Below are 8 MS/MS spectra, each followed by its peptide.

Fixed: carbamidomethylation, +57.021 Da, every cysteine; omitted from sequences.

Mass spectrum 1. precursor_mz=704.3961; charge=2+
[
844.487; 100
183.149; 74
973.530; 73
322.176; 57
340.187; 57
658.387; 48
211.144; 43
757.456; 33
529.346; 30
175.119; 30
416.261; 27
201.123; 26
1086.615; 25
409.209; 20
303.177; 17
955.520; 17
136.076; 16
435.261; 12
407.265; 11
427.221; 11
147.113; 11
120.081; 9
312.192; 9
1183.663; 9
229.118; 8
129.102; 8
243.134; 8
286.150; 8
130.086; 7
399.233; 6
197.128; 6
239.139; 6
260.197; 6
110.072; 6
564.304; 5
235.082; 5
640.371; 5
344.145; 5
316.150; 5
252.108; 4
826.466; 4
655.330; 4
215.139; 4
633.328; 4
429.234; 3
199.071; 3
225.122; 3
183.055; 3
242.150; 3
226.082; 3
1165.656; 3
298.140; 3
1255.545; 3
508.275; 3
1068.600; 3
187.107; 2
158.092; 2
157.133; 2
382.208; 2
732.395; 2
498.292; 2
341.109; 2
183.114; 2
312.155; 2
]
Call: [Gln->pyro-Glu]-QLPLESVEILQR
Match confidence: 99%
Modified residues: cyclisation to pyroglutamate on the N-terminus
Mass error: +0.5 ppm
Order not shown by the fragments: Q1-L2
What each peak is:
[
844.487; 100 (y7)
183.149; 74 (int. LP-CO)
973.530; 73 (y8)
322.176; 57 (b3)
340.187; 57 (int. PLE)
658.387; 48 (y5)
211.144; 43 (int. LP)
757.456; 33 (y6)
529.346; 30 (y4)
175.119; 30 (y1)
416.261; 27 (y3)
201.123; 26 (int. VE-CO)
1086.615; 25 (y9)
409.209; 20 (?)
303.177; 17 (y2)
955.520; 17 (y8-H2O)
136.076; 16 (?)
435.261; 12 (b4)
407.265; 11 (a4)
427.221; 11 (int. PLES)
147.113; 11 (?)
120.081; 9 (?)
312.192; 9 (?)
1183.663; 9 (y10)
229.118; 8 (int. VE)
129.102; 8 (?)
243.134; 8 (int. LE)
286.150; 8 (y2-NH3)
130.086; 7 (?)
399.233; 6 (y3-NH3)
197.128; 6 (a2)
239.139; 6 (?)
260.197; 6 (?)
110.072; 6 (?)
564.304; 5 (b5)
235.082; 5 (?)
640.371; 5 (y5-H2O)
344.145; 5 (?)
316.150; 5 (int. ESV)
252.108; 4 (?)
826.466; 4 (?)
655.330; 4 (int. PLESVE)
215.139; 4 (int. LE-CO)
633.328; 4 (b6-H2O)
429.234; 3 (int. LESV)
199.071; 3 (?)
225.122; 3 (b2)
183.055; 3 (?)
242.150; 3 (int. LQ)
226.082; 3 (?)
1165.656; 3 (y10-H2O)
298.140; 3 (int. ESV-H2O)
1255.545; 3 (?)
508.275; 3 (?)
1068.600; 3 (y9-H2O)
187.107; 2 (int. SV)
158.092; 2 (y1-NH3)
157.133; 2 (?)
382.208; 2 (?)
732.395; 2 (b7-H2O)
498.292; 2 (?)
341.109; 2 (?)
183.114; 2 (?)
312.155; 2 (?)
]

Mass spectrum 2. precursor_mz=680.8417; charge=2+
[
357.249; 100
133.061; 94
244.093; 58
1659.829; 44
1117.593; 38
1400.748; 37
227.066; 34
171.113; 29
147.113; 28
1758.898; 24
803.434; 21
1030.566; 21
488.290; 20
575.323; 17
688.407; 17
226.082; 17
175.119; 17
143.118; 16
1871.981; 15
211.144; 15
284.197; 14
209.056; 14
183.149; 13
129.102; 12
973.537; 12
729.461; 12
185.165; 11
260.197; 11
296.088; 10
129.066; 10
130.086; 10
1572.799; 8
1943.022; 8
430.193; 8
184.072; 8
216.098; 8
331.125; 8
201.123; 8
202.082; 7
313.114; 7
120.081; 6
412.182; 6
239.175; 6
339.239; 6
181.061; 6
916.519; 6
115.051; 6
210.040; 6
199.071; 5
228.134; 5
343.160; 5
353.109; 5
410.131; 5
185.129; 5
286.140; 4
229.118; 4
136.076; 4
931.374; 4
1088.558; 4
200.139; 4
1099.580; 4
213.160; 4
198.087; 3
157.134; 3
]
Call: DQSGGLDLSMPLK
Match confidence: 99%
Modified residues: none
Mass error: -1.2 ppm
Order not shown by the fragments: D1-Q2
What each peak is:
[
357.249; 100 (y3)
133.061; 94 (?)
244.093; 58 (b2)
1659.829; 44 (?)
1117.593; 38 (y11)
1400.748; 37 (?)
227.066; 34 (b2-NH3)
171.113; 29 (int. GL)
147.113; 28 (y1)
1758.898; 24 (?)
803.434; 21 (y7)
1030.566; 21 (y10)
488.290; 20 (y4)
575.323; 17 (y5)
688.407; 17 (y6)
226.082; 17 (b2-H2O)
175.119; 17 (?)
143.118; 16 (int. GL-CO)
1871.981; 15 (?)
211.144; 15 (int. PL)
284.197; 14 (?)
209.056; 14 (?)
183.149; 13 (int. PL-CO)
129.102; 12 (y1-H2O)
973.537; 12 (y9)
729.461; 12 (?)
185.165; 11 (?)
260.197; 11 (y2)
296.088; 10 (?)
129.066; 10 (?)
130.086; 10 (y1-NH3)
1572.799; 8 (?)
1943.022; 8 (?)
430.193; 8 (?)
184.072; 8 (int. SGG-H2O)
216.098; 8 (a2)
331.125; 8 (b3)
201.123; 8 (int. LS)
202.082; 7 (int. SGG)
313.114; 7 (b3-H2O)
120.081; 6 (?)
412.182; 6 (?)
239.175; 6 (?)
339.239; 6 (y3-H2O)
181.061; 6 (?)
916.519; 6 (y8)
115.051; 6 (int. GG)
210.040; 6 (?)
199.071; 5 (?)
228.134; 5 (int. GGL)
343.160; 5 (int. GGLD)
353.109; 5 (?)
410.131; 5 (?)
185.129; 5 (?)
286.140; 4 (int. GLD)
229.118; 4 (int. LD)
136.076; 4 (?)
931.374; 4 (?)
1088.558; 4 (?)
200.139; 4 (?)
1099.580; 4 (y11-H2O)
213.160; 4 (?)
198.087; 3 (?)
157.134; 3 (?)
]

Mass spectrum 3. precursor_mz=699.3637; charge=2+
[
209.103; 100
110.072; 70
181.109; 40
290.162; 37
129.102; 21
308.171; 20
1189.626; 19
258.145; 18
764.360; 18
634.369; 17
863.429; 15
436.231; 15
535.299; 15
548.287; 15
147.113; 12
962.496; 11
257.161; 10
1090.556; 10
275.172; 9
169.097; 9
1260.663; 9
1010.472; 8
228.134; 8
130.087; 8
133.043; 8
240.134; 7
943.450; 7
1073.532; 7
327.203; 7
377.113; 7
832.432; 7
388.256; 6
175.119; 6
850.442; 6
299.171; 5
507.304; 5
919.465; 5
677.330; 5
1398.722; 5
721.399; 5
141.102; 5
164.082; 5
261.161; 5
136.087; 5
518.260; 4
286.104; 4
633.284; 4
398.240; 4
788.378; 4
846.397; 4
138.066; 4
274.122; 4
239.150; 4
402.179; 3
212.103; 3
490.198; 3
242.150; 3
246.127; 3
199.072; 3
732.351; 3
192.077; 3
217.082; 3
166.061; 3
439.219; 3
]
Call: HAVQVVSECLQK
Match confidence: 99%
Modified residues: only the fixed ones
Mass error: -0.3 ppm
Order not shown by the fragments: none
What each peak is:
[
209.103; 100 (b2)
110.072; 70 (imm H)
181.109; 40 (a2)
290.162; 37 (b3-H2O)
129.102; 21 (y1-H2O)
308.171; 20 (b3)
1189.626; 19 (y10)
258.145; 18 (y2-NH3)
764.360; 18 (y6)
634.369; 17 (b6)
863.429; 15 (y7)
436.231; 15 (b4)
535.299; 15 (b5)
548.287; 15 (y4)
147.113; 12 (y1)
962.496; 11 (y8)
257.161; 10 (y2-H2O)
1090.556; 10 (y9)
275.172; 9 (y2)
169.097; 9 (?)
1260.663; 9 (y11)
1010.472; 8 (b9)
228.134; 8 (int. VQ)
130.087; 8 (y1-NH3)
133.043; 8 (imm C(cam))
240.134; 7 (?)
943.450; 7 (?)
1073.532; 7 (y9-NH3)
327.203; 7 (int. VQV)
377.113; 7 (int. SEC)
832.432; 7 (b8-H2O)
388.256; 6 (y3)
175.119; 6 (?)
850.442; 6 (b8)
299.171; 5 (int. AVQ)
507.304; 5 (a5)
919.465; 5 (?)
677.330; 5 (y5)
1398.722; 5 (?)
721.399; 5 (b7)
141.102; 5 (?)
164.082; 5 (?)
261.161; 5 (?)
136.087; 5 (?)
518.260; 4 (?)
286.104; 4 (?)
633.284; 4 (?)
398.240; 4 (int. AVQV)
788.378; 4 (?)
846.397; 4 (y7-NH3)
138.066; 4 (?)
274.122; 4 (int. CL)
239.150; 4 (?)
402.179; 3 (int. CLQ)
212.103; 3 (?)
490.198; 3 (int. SECL)
242.150; 3 (int. LQ)
246.127; 3 (int. CL-CO)
199.072; 3 (int. SE-H2O)
732.351; 3 (?)
192.077; 3 (?)
217.082; 3 (int. SE)
166.061; 3 (?)
439.219; 3 (?)
]

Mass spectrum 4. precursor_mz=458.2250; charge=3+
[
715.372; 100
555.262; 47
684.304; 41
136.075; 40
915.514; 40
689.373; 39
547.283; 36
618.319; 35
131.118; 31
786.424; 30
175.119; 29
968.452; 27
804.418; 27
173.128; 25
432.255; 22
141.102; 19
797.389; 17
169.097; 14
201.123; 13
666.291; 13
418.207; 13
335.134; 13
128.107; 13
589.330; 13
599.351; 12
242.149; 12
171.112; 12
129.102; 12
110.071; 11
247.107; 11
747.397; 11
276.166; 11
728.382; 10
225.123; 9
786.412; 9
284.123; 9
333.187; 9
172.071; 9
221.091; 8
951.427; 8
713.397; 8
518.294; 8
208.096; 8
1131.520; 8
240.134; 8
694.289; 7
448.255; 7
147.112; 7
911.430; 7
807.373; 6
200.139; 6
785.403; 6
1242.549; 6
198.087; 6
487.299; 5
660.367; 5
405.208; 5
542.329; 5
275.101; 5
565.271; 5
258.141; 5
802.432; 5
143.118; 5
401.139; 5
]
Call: LQYGNIEHNER
Match confidence: 99%
Modified residues: none
Mass error: +0.0 ppm
Order not shown by the fragments: L1-Q2, N9-E10
What each peak is:
[
715.372; 100 (?)
555.262; 47 (y4)
684.304; 41 (y5)
136.075; 40 (imm Y)
915.514; 40 (?)
689.373; 39 (?)
547.283; 36 (?)
618.319; 35 (?)
131.118; 31 (?)
786.424; 30 (?)
175.119; 29 (y1)
968.452; 27 (y8)
804.418; 27 (?)
173.128; 25 (?)
432.255; 22 (?)
141.102; 19 (?)
797.389; 17 (y6)
169.097; 14 (?)
201.123; 13 (?)
666.291; 13 (y5-H2O)
418.207; 13 (y3)
335.134; 13 (int. YGN)
128.107; 13 (?)
589.330; 13 (?)
599.351; 12 (?)
242.149; 12 (b2)
171.112; 12 (?)
129.102; 12 (?)
110.071; 11 (imm H)
247.107; 11 (?)
747.397; 11 (?)
276.166; 11 (?)
728.382; 10 (?)
225.123; 9 (b2-NH3)
786.412; 9 (?)
284.123; 9 (?)
333.187; 9 (?)
172.071; 9 (?)
221.091; 8 (?)
951.427; 8 (y8-NH3)
713.397; 8 (?)
518.294; 8 (?)
208.096; 8 (?)
1131.520; 8 (y9)
240.134; 8 (?)
694.289; 7 (?)
448.255; 7 (?)
147.112; 7 (?)
911.430; 7 (y7)
807.373; 6 (?)
200.139; 6 (?)
785.403; 6 (?)
1242.549; 6 (y10-NH3)
198.087; 6 (?)
487.299; 5 (?)
660.367; 5 (?)
405.208; 5 (b3)
542.329; 5 (?)
275.101; 5 (?)
565.271; 5 (?)
258.141; 5 (?)
802.432; 5 (?)
143.118; 5 (?)
401.139; 5 (?)
]

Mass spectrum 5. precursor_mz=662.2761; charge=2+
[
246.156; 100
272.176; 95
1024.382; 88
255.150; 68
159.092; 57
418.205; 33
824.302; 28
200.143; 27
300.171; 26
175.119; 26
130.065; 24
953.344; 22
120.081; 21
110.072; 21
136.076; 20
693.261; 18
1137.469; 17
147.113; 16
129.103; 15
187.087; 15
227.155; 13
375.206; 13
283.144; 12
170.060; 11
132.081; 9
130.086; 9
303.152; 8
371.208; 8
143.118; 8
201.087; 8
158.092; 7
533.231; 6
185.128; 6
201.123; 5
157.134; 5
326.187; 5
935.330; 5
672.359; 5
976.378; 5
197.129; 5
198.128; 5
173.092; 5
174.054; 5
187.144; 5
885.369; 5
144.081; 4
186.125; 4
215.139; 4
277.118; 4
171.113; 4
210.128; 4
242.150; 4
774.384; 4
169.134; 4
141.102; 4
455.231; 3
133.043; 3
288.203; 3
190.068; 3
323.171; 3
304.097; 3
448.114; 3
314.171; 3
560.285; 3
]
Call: WLAEMCDGDAR
Match confidence: 99%
Modified residues: only the fixed ones
Mass error: -0.5 ppm
Order not shown by the fragments: G8-D9
What each peak is:
[
246.156; 100 (y2)
272.176; 95 (a2)
1024.382; 88 (y9)
255.150; 68 (?)
159.092; 57 (imm W)
418.205; 33 (y4)
824.302; 28 (y7)
200.143; 27 (?)
300.171; 26 (b2)
175.119; 26 (y1)
130.065; 24 (?)
953.344; 22 (y8)
120.081; 21 (?)
110.072; 21 (?)
136.076; 20 (?)
693.261; 18 (y6)
1137.469; 17 (y10)
147.113; 16 (?)
129.103; 15 (?)
187.087; 15 (?)
227.155; 13 (?)
375.206; 13 (?)
283.144; 12 (?)
170.060; 11 (?)
132.081; 9 (?)
130.086; 9 (?)
303.152; 8 (?)
371.208; 8 (b3)
143.118; 8 (?)
201.087; 8 (int. AE)
158.092; 7 (y1-NH3)
533.231; 6 (y5)
185.128; 6 (int. LA)
201.123; 5 (?)
157.134; 5 (int. LA-CO)
326.187; 5 (?)
935.330; 5 (y8-H2O)
672.359; 5 (?)
976.378; 5 (?)
197.129; 5 (?)
198.128; 5 (?)
173.092; 5 (int. AE-CO)
174.054; 5 (?)
187.144; 5 (?)
885.369; 5 (?)
144.081; 4 (?)
186.125; 4 (?)
215.139; 4 (?)
277.118; 4 (?)
171.113; 4 (?)
210.128; 4 (?)
242.150; 4 (?)
774.384; 4 (?)
169.134; 4 (?)
141.102; 4 (?)
455.231; 3 (?)
133.043; 3 (imm C(cam))
288.203; 3 (?)
190.068; 3 (?)
323.171; 3 (?)
304.097; 3 (?)
448.114; 3 (int. CDGD)
314.171; 3 (int. LAE)
560.285; 3 (?)
]

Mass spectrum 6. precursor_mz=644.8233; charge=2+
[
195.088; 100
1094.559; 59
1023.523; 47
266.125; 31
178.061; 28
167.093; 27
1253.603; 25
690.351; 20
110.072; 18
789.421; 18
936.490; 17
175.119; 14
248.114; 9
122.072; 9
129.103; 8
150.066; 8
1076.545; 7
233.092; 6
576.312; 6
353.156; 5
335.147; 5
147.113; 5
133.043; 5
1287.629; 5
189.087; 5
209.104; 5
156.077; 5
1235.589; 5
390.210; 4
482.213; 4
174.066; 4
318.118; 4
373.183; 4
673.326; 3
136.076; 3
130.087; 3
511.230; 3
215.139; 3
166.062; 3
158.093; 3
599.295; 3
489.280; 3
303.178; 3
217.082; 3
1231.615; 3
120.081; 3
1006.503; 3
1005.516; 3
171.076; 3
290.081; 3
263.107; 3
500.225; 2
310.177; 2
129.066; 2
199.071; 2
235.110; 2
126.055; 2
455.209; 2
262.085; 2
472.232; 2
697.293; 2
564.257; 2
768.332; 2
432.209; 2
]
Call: GHASFVNSVSGAR
Match confidence: 99%
Modified residues: none
Mass error: +0.0 ppm
Order not shown by the fragments: G11-A12
What each peak is:
[
195.088; 100 (b2)
1094.559; 59 (y11)
1023.523; 47 (y10)
266.125; 31 (b3)
178.061; 28 (?)
167.093; 27 (a2)
1253.603; 25 (?)
690.351; 20 (y7)
110.072; 18 (imm H)
789.421; 18 (y8)
936.490; 17 (y9)
175.119; 14 (y1)
248.114; 9 (b3-H2O)
122.072; 9 (?)
129.103; 8 (?)
150.066; 8 (?)
1076.545; 7 (y11-H2O)
233.092; 6 (?)
576.312; 6 (y6)
353.156; 5 (b4)
335.147; 5 (b4-H2O)
147.113; 5 (?)
133.043; 5 (?)
1287.629; 5 (?)
189.087; 5 (?)
209.104; 5 (int. HA)
156.077; 5 (?)
1235.589; 5 (?)
390.210; 4 (y4)
482.213; 4 (b5-H2O)
174.066; 4 (?)
318.118; 4 (?)
373.183; 4 (y4-NH3)
673.326; 3 (y7-NH3)
136.076; 3 (?)
130.087; 3 (?)
511.230; 3 (?)
215.139; 3 (?)
166.062; 3 (?)
158.093; 3 (y1-NH3)
599.295; 3 (b6)
489.280; 3 (y5)
303.178; 3 (y3)
217.082; 3 (?)
1231.615; 3 (y12)
120.081; 3 (imm F)
1006.503; 3 (y10-NH3)
1005.516; 3 (y10-H2O)
171.076; 3 (?)
290.081; 3 (?)
263.107; 3 (?)
500.225; 2 (b5)
310.177; 2 (?)
129.066; 2 (int. GA)
199.071; 2 (?)
235.110; 2 (int. SF)
126.055; 2 (?)
455.209; 2 (?)
262.085; 2 (?)
472.232; 2 (a5)
697.293; 2 (?)
564.257; 2 (?)
768.332; 2 (?)
432.209; 2 (?)
]

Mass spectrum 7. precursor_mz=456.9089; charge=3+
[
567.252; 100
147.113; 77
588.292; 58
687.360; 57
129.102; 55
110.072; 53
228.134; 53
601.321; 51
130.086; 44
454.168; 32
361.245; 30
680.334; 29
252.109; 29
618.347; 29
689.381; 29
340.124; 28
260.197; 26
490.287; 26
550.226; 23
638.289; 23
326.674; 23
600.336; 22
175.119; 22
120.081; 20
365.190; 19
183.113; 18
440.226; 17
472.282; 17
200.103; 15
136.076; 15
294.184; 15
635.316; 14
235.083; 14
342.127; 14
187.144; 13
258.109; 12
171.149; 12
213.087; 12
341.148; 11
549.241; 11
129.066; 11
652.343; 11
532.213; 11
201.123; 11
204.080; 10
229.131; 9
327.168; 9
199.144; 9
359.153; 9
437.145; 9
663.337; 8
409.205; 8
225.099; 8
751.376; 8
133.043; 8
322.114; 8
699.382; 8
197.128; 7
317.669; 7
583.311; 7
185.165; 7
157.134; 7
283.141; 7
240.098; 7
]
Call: INHSDLAQETLK
Match confidence: 99%
Modified residues: none
Mass error: +0.3 ppm
Order not shown by the fragments: I1-N2, S4-D5
What each peak is:
[
567.252; 100 (b5)
147.113; 77 (y1)
588.292; 58 (?)
687.360; 57 (?)
129.102; 55 (y1-H2O)
110.072; 53 (imm H)
228.134; 53 (b2)
601.321; 51 (y5-NH3)
130.086; 44 (y1-NH3)
454.168; 32 (int. NHSD)
361.245; 30 (y3)
680.334; 29 (b6)
252.109; 29 (int. NH)
618.347; 29 (y5)
689.381; 29 (y6)
340.124; 28 (int. HSD)
260.197; 26 (y2)
490.287; 26 (y4)
550.226; 23 (b5-NH3)
638.289; 23 (?)
326.674; 23 (?)
600.336; 22 (y5-H2O)
175.119; 22 (?)
120.081; 20 (?)
365.190; 19 (b3)
183.113; 18 (?)
440.226; 17 (?)
472.282; 17 (y4-H2O)
200.103; 15 (int. AQ)
136.076; 15 (?)
294.184; 15 (?)
635.316; 14 (?)
235.083; 14 (?)
342.127; 14 (?)
187.144; 13 (?)
258.109; 12 (int. QE)
171.149; 12 (?)
213.087; 12 (?)
341.148; 11 (int. QET-H2O)
549.241; 11 (b5-H2O)
129.066; 11 (?)
652.343; 11 (a6)
532.213; 11 (?)
201.123; 11 (?)
204.080; 10 (?)
229.131; 9 (?)
327.168; 9 (?)
199.144; 9 (?)
359.153; 9 (int. QET)
437.145; 9 (?)
663.337; 8 (?)
409.205; 8 (?)
225.099; 8 (int. HS)
751.376; 8 (b7)
133.043; 8 (?)
322.114; 8 (int. HSD-H2O)
699.382; 8 (?)
197.128; 7 (?)
317.669; 7 (?)
583.311; 7 (?)
185.165; 7 (?)
157.134; 7 (?)
283.141; 7 (?)
240.098; 7 (int. QE-H2O)
]

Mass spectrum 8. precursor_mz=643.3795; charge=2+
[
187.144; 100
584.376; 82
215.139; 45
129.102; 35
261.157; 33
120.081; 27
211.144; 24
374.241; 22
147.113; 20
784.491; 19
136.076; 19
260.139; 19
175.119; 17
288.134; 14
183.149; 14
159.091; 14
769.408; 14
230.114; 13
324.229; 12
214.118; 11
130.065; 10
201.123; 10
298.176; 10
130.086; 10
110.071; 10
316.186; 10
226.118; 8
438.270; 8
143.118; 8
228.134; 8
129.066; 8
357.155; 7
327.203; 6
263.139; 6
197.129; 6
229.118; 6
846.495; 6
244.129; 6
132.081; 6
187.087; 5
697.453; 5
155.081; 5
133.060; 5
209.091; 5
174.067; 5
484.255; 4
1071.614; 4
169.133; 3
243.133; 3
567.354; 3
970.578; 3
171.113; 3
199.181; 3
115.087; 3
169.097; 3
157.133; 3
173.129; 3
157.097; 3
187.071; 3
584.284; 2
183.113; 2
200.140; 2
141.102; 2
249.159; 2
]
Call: TLTWSIPIINK
Match confidence: 99%
Modified residues: none
Mass error: +0.2 ppm
Order not shown by the fragments: T1-L2, P7-I8
What each peak is:
[
187.144; 100 (a2)
584.376; 82 (y5)
215.139; 45 (b2)
129.102; 35 (y1-H2O)
261.157; 33 (y2)
120.081; 27 (?)
211.144; 24 (int. IP)
374.241; 22 (y3)
147.113; 20 (y1)
784.491; 19 (y7)
136.076; 19 (?)
260.139; 19 (int. TW-CO)
175.119; 17 (?)
288.134; 14 (int. TW)
183.149; 14 (int. IP-CO)
159.091; 14 (imm W)
769.408; 14 (?)
230.114; 13 (?)
324.229; 12 (int. IPI)
214.118; 11 (?)
130.065; 10 (?)
201.123; 10 (int. SI)
298.176; 10 (b3-H2O)
130.086; 10 (y1-NH3)
110.071; 10 (?)
316.186; 10 (b3)
226.118; 8 (?)
438.270; 8 (int. PIIN)
143.118; 8 (?)
228.134; 8 (int. IN)
129.066; 8 (?)
357.155; 7 (?)
327.203; 6 (?)
263.139; 6 (?)
197.129; 6 (b2-H2O)
229.118; 6 (?)
846.495; 6 (?)
244.129; 6 (y2-NH3)
132.081; 6 (?)
187.087; 5 (?)
697.453; 5 (y6)
155.081; 5 (?)
133.060; 5 (?)
209.091; 5 (?)
174.067; 5 (?)
484.255; 4 (b4-H2O)
1071.614; 4 (y9)
169.133; 3 (?)
243.133; 3 (?)
567.354; 3 (y5-NH3)
970.578; 3 (y8)
171.113; 3 (?)
199.181; 3 (?)
115.087; 3 (?)
169.097; 3 (?)
157.133; 3 (?)
173.129; 3 (int. SI-CO)
157.097; 3 (?)
187.071; 3 (?)
584.284; 2 (?)
183.113; 2 (int. SI-H2O)
200.140; 2 (int. IN-CO)
141.102; 2 (?)
249.159; 2 (?)
]

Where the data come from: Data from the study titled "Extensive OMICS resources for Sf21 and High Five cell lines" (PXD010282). Organisms in this study: Spodoptera frugiperda and Trichoplusia ni. Peptides were produced with trypsin as the protease. Fragment m/z values are singly charged equivalents where a charge could be assigned, and as recorded otherwise.